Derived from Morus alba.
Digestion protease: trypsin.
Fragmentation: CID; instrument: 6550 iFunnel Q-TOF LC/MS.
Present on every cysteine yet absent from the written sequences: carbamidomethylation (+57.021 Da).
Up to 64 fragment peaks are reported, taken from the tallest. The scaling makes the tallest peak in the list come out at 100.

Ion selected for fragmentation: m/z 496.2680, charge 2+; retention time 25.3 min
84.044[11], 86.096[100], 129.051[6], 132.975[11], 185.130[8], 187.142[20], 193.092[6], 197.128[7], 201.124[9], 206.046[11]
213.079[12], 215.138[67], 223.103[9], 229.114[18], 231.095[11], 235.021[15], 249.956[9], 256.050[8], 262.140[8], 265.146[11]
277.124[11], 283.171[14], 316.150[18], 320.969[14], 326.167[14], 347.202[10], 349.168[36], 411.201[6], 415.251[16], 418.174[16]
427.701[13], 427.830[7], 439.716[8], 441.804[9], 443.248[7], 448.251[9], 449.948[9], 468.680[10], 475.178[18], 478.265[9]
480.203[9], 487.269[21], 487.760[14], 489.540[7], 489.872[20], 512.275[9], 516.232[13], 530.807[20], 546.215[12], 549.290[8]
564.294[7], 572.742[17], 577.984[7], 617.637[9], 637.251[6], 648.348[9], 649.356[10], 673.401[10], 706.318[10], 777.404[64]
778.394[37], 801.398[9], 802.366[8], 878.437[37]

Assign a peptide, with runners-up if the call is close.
{"LTEVTVSDK": "99%"}

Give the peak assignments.
84.04 → immonium E-H2O
86.10 → immonium L/I
187.14 → a2
197.13 → b2-H2O
201.12 → int VT
215.14 → b2
231.10 → int TE
262.14 → y2
326.17 → b3-H2O
349.17 → y3
415.25 → a4
443.25 → b4
487.27 → parent-H2O²⁺
487.76 → parent-NH3²⁺
549.29 → y5
648.35 → y6
777.40 → y7
878.44 → y8

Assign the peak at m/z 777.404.
The peak at m/z 777.404 is y7: the last 7 residues (EVTVSDK), charge 1+.

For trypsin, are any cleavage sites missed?
No missed sites.

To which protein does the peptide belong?
Putative Xaa-Pro aminopeptidase P (L484_009039, W9RAY7, Morus notabilis), residues 399 to 407.

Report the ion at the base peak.
Peak at m/z 86.096, assigned immonium L/I: the immonium ion of leucine or isoleucine.